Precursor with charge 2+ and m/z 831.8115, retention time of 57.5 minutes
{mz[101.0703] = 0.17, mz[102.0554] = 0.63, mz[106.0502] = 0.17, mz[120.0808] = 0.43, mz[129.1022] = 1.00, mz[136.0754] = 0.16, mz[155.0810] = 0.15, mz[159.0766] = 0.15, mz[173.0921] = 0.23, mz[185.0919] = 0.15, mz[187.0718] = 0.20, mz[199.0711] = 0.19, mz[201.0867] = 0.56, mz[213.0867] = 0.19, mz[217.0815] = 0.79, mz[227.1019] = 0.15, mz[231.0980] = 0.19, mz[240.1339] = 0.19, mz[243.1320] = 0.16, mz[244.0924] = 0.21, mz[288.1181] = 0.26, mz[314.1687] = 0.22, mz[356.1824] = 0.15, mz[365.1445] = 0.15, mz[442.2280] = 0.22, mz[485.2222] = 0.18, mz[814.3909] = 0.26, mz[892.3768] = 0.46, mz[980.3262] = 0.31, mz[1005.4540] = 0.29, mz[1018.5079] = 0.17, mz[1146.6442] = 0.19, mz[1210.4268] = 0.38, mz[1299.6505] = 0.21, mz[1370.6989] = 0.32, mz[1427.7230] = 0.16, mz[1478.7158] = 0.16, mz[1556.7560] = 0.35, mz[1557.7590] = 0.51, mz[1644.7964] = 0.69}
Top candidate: TGEGMDEMEFTEAES
Confidence: fairly confident, 90%
Modified residues: none
Formula: C66H99N15O31S2
Theoretical neutral mass: 1661.6073 Da
Mass error: +0.7 ppm
Backbone bonds with an ion: 4 of 14
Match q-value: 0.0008
Precursor neutral mass: 1661.608 Da
Order not fixed by the main ion series: T1-G2, G4-E9, F10-E14
Identified fragments:
102.0554 immonium E
106.0502 y1
120.0808 immonium F
159.0766 b2
217.0815 y2-H2O
244.0924 internal GEG
288.1181 b3
980.3262 b9
1210.4268 b11-H2O

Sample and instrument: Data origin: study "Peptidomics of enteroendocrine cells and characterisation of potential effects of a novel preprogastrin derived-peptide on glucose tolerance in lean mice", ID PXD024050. Derived from Mus musculus. There was no protease digestion in this experiment. Source instrument: Q Exactive.